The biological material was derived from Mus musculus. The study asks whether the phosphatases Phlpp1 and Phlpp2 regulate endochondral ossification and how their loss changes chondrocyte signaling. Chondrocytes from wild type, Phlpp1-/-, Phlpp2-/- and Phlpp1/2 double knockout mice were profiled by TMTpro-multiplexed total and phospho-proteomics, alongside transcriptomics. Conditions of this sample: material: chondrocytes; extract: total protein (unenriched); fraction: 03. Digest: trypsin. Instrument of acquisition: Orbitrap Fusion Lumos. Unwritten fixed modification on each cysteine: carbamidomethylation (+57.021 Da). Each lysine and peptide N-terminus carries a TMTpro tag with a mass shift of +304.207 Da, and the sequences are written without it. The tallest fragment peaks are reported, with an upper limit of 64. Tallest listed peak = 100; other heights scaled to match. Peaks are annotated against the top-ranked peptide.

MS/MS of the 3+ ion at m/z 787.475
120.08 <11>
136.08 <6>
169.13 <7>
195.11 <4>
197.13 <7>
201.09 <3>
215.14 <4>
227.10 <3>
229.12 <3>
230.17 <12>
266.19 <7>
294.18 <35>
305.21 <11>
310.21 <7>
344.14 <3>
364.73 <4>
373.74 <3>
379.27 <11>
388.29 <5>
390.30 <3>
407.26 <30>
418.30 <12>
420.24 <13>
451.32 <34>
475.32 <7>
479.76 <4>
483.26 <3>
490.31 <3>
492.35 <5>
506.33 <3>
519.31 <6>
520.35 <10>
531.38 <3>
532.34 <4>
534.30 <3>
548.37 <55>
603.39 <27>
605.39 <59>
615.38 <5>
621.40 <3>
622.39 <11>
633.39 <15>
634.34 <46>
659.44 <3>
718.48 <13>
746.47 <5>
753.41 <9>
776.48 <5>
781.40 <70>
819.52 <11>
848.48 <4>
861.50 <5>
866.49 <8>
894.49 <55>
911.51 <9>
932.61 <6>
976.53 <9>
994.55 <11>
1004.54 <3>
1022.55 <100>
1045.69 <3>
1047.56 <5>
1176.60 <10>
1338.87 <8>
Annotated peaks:
451.32  y1 +K
548.37  y2 +P
605.39  y3 +G
718.48  y4 +L
819.52  y5 +T
932.61  y6 +L
1045.69  y7 +L
1338.87  y10 +PPV
420.24  b1 +D
519.31  b2 +V
634.34  b3 +D
781.40  b4 +F
894.49  b5 +I
1022.55  b6 +Q
1004.54  b6-H2O
753.41  a4
866.49  a5
994.55  a6
169.13  internal PV-CO
195.11  internal PP
197.13  internal PV
215.14  internal LT
294.18  internal PPV
310.21  internal PVL
407.26  internal PPVL
520.35  internal PPVLL
621.40  internal PPVLLT
120.08  F immonium
305.21  tag ion
Peptide: DVDFIQPPVLLTLGPK
Chance of being right: 0.99
PTMs: only the fixed ones; Formula: C99[13C]14H184N20[15N]4O29; Intensity explained: 74%; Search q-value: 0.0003; Species: Mus musculus; Measured neutral mass: 2359.403 Da